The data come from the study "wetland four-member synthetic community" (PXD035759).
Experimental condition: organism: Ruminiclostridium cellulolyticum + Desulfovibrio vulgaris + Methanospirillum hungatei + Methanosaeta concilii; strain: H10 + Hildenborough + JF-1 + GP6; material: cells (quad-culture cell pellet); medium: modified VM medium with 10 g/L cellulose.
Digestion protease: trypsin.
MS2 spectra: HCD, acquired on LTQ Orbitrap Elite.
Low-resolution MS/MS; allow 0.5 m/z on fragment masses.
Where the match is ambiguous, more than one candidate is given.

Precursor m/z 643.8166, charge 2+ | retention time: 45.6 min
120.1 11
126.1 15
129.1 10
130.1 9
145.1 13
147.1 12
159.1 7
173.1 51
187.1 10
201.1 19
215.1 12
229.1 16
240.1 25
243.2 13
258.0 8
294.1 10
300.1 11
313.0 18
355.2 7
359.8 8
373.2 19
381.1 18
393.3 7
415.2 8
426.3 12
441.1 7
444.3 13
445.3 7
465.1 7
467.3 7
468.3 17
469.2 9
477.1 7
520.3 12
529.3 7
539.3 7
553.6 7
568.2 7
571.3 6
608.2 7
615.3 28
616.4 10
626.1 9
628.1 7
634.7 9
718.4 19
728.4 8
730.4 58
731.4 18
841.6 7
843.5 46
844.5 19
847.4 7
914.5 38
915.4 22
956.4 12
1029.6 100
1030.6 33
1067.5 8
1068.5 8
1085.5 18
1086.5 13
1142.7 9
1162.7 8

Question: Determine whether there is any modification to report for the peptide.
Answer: None to report.

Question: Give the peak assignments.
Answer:
m/z 147.1: y1 +K
m/z 294.1: y2 +F
m/z 381.1: y3 +S
m/z 468.3: y4 +S
m/z 615.3: y5 +F
m/z 730.4: y6 +D
m/z 843.5: y7 +L
m/z 914.5: y8 +A
m/z 1029.6: y9 +D
m/z 1142.7: y10 +I
m/z 145.1: b2 +GS
m/z 258.0: b3 +I
m/z 373.2: b4 +D
m/z 444.3: b5 +A
m/z 129.1: y1-H2O
m/z 240.1: b3-H2O
m/z 355.2: b4-H2O
m/z 426.3: b5-H2O
m/z 539.3: b6-H2O
m/z 529.3: a6
m/z 634.7: precursor-H2O^2+
m/z 120.1: immonium F
m/z 616.4: y5 iso1
m/z 731.4: y6 iso1
m/z 844.5: y7 iso1
m/z 915.4: y8 iso1
m/z 1030.6: y9 iso1

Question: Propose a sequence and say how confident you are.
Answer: GSIDALDFSSFK (99%)

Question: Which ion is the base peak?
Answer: m/z 1029.6 is assigned as y9, that is, the last 9 residues (DALDFSSFK), charge 1+.